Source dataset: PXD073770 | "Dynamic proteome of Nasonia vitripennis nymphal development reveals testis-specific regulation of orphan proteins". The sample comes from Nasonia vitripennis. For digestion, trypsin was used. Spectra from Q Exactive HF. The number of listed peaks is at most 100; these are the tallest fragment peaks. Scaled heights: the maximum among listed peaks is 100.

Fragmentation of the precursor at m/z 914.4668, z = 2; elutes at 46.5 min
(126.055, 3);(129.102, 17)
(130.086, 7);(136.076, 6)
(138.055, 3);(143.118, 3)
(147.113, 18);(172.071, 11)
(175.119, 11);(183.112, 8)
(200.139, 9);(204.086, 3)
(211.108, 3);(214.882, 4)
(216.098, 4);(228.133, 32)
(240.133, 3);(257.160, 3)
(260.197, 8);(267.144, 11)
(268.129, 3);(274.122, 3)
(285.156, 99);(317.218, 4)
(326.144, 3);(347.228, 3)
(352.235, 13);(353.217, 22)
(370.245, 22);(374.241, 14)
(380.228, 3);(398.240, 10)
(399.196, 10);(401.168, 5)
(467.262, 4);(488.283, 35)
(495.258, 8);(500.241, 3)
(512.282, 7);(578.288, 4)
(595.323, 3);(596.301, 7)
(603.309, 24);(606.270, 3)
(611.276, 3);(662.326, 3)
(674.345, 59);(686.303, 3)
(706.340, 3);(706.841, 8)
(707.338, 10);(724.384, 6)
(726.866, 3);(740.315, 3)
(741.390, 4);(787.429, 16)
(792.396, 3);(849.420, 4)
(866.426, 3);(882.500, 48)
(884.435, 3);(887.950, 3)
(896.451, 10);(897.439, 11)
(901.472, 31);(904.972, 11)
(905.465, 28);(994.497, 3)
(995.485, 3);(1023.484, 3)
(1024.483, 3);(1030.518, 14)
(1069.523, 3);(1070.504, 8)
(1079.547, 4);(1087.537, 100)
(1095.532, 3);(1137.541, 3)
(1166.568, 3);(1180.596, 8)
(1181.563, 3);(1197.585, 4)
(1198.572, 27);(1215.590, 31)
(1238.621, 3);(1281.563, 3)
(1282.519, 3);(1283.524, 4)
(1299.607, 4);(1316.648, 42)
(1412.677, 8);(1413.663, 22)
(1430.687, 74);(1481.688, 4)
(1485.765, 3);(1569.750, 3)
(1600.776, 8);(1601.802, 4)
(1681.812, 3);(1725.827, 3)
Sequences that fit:
  INGINTQGENIADNGGIK (prob. 50%)
  LNGINTQGENIADNGGIK (prob. 50%)
I/L variants: identical fragment masses.
Observed mass: 1826.919 Da
Ion assignments, taking the likeliest candidate: 129.102 = y1-H2O, 130.086 = y1-NH3, 147.113 = y1, 172.071 = NG internal, 200.139 = a2, 211.108 = b2-NH3, 216.098 = NT internal, 228.133 = b2, 257.160 = a3, 260.197 = y2, 267.144 = b3-H2O, 268.129 = b3-NH3, 285.156 = b3, 317.218 = y3, 370.245 = a4, 374.241 = y4, 380.228 = b4-H2O, 398.240 = b4, 399.196 = NGIN internal, 488.283 = y5, 495.258 = b5-NH3, 512.282 = b5, 595.323 = b6-H2O, 596.301 = b6-NH3, 603.309 = y6, 674.345 = y7, 706.841 = y14-H2O^2, 707.338 = y14-NH3^2, 741.390 = b7, 787.429 = y8, 901.472 = y9, 905.465 = parent-H2O^2, 1023.484 = b10-H2O, 1024.483 = b10-H2O iso1, 1030.518 = y10, 1069.523 = y11-H2O, 1070.504 = y11-NH3, 1087.537 = y11, 1197.585 = y12-H2O, 1198.572 = y12-NH3, 1215.590 = y12, 1299.607 = y13-NH3, 1316.648 = y13, 1412.677 = y14-H2O, 1413.663 = y14-NH3, 1430.687 = y14, 1681.812 = b17